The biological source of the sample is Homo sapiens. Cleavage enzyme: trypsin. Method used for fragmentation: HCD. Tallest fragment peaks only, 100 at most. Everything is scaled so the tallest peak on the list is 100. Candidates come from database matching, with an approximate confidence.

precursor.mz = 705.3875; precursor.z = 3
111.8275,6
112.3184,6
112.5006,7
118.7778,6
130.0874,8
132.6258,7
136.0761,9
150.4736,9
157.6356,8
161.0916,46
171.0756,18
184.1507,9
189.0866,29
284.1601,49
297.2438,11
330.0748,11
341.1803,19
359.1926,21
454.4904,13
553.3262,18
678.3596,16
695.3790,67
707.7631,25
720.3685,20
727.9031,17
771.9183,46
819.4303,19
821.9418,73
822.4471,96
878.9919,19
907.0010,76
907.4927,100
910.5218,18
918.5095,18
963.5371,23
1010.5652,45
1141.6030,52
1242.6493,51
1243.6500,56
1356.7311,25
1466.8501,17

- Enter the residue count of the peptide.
  The peptide has 20 residues.

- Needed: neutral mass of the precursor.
  M = (m/z − 1.00728) × 3 = 2113.141 Da.

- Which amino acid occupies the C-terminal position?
  It is lysine (K).

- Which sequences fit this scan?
  TSLGITSVLTMTTLGTFSRK (prob. 99%)

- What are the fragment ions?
  130.0874 y1-NH3 | 161.0916 a2 | 171.0756 b2-H2O | 189.0866 b2 | 284.1601 b3-H2O | 341.1803 b4-H2O | 359.1926 b4 | 678.3596 y12(2+) | 695.3790 y6 | 727.9031 y13(2+) | 821.9418 y15(2+) | 822.4471 y15(2+) M+1 | 907.0010 y17(2+) | 963.5371 y18(2+) | 1010.5652 y9 | 1141.6030 y10 | 1242.6493 y11 | 1243.6500 y11 M+1

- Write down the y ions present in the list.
  y6, y9, y10, y11, y12, y13, y15, y17 and y18.